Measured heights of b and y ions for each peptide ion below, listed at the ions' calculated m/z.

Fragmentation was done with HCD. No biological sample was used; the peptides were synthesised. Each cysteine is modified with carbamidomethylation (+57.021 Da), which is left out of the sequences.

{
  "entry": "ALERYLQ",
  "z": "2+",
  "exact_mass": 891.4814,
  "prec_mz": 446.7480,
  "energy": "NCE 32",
  "peak_mz": [147.076,185.128,260.160,470.272,579.325,633.336,708.367,746.420,821.452],
  "I": [670,140,160,260,180,250,1000,180,160],
  "ion": ["y1","b2","y2","b4","y4","b5","y5","b6","y6"]
}

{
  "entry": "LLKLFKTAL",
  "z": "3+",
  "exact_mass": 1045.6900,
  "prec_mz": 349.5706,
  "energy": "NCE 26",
  "peak_mz": [132.102,203.139,227.175,304.187,355.270,410.768,422.786,432.282,458.305,467.310,468.354,579.350,615.423,692.434,743.518,820.529],
  "I": [270,70,70,40,150,690,20,310,70,720,40,480,30,1000,20,160],
  "ion": ["y1","y2","b2","y3","b3","y7(2+)","b7(2+)","y4","b8(2+)","y8(2+)","b4","y5","b5","y6","b6","y7"]
}

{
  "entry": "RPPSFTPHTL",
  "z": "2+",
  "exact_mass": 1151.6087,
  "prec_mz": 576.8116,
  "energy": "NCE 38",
  "peak_mz": [132.102,233.150,254.161,343.685,370.208,392.211,438.246,460.741,467.261,511.264,568.309,585.314,686.362,783.415,920.474,996.515],
  "I": [40,90,20,170,50,60,70,150,50,150,120,200,1000,50,90,20],
  "ion": ["y1","y2","b2","b6(2+)","y3","b7(2+)","b4","b8(2+)","y4","b9(2+)","y5","b5","b6","b7","b8","y9"]
}

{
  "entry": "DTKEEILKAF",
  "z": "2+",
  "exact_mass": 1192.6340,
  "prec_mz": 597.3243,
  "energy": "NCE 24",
  "peak_mz": [166.086,217.082,237.123,345.177,365.218,474.219,478.302,479.266,489.287,514.785,539.811,591.386,603.262,716.346,720.429,829.430,849.472,957.525,977.567],
  "I": [110,80,380,60,260,120,120,130,300,1000,990,80,120,220,130,550,300,320,70],
  "ion": ["y1","b2","y2","b3","y3","b4","y4","b8(2+)","y8(2+)","b9(2+)","y9(2+)","y5","b5","b6","y6","b7","y7","b8","y8"]
}

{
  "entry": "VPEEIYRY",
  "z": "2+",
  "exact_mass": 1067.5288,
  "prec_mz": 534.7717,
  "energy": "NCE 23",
  "peak_mz": [182.081,197.128,326.171,338.182,455.214,485.237,501.246,568.298,614.330,743.372,872.415,969.468],
  "I": [70,50,20,20,20,1000,50,10,40,80,130,70],
  "ion": ["y1","b2","b3","y2","b4","y7(2+)","y3","b5","y4","y5","y6","y7"]
}